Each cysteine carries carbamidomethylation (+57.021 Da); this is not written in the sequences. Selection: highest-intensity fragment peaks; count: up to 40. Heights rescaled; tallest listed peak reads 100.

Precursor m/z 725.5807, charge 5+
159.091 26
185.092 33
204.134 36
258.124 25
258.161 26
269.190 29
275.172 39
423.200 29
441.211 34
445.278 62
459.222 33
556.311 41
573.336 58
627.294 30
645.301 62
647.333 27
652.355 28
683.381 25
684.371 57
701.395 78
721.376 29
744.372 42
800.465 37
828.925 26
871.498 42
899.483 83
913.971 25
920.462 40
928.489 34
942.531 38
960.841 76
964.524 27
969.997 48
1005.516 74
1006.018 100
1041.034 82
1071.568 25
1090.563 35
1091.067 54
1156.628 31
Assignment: AGASTAWVPSPTAATLHALHYHQVDVAAVQQGLAGK
Chance of being right: 90%
Modified residues: none; Share of listed intensity explained: 61%; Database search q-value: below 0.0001; From protein: Malate synthase G (glcB, P9WK17); Residues: 535-570; Species: Mycobacterium tuberculosis
Fragment matches: 159.09 imm(W), 185.09 int PS, 204.13 y2, 258.12 int AW, 275.17 y3, 441.21 b6-18, 445.28 y5, 459.22 b6, 556.31 y6-17, 573.34 y6, 627.29 b7-18, 645.30 b7, 683.38 y14-18^2, 684.37 y7-17, 701.40 y7, 744.37 b8, 800.47 y8, 871.50 y9, 899.48 y26^3, 928.49 y27^3, 942.53 y10, 960.84 y28^3, 1071.57 y20^2, 1156.63 y12

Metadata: Organism of origin: Mycobacterium tuberculosis H37Rv. Protein cleavage by trypsin. Spectra were acquired on Orbitrap Eclipse.